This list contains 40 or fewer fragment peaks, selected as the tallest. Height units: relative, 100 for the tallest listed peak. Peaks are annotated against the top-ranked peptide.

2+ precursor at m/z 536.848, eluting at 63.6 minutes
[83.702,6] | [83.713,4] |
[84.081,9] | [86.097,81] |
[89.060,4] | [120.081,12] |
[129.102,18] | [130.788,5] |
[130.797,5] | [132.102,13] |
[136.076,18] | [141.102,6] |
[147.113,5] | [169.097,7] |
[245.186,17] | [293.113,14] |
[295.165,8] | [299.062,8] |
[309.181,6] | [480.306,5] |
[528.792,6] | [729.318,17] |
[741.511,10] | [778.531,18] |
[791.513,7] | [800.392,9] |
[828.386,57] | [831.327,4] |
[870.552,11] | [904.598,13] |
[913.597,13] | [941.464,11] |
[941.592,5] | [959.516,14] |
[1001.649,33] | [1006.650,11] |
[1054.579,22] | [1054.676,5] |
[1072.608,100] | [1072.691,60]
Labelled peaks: 84.081 -> imm K-NH3, 86.097 -> imm L/I, 132.102 -> y1, 136.076 -> imm Y, 141.102 -> a2, 169.097 -> b2, 295.165 -> y2, 778.531 -> b7, 791.513 -> y6, 904.598 -> y7, 913.597 -> a8, 941.592 -> b8, 1001.649 -> y8, 1072.691 -> precursor
Match: APLLRKVYL
Confidence: firm
PTMs: none | Chemical formula: C52H89N13O11 | Calculated mass: 1071.6805 Da | Explained intensity: 43% | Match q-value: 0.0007 | From protein: E3 ubiquitin-protein ligase RNF123 (RNF123, Q5XPI4) | Protein positions: 325-333 | Precursor neutral mass: 1071.681 Da | Order not fixed by the main ion series: L4-V7

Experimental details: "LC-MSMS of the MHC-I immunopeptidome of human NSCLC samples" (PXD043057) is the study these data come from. The specimen is from Homo sapiens. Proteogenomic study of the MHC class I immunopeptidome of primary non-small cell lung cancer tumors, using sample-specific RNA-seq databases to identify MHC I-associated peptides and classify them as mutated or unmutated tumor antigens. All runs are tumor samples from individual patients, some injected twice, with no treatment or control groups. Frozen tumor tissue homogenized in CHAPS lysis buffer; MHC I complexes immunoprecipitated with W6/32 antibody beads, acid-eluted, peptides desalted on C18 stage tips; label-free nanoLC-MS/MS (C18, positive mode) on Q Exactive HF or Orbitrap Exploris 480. Recorded for this sample: material: lung tumor tissue; clinical group: non-small cell lung carcinoma; extract: MHC class I immunoprecipitation (W6/32), eluted peptides. Protease: none.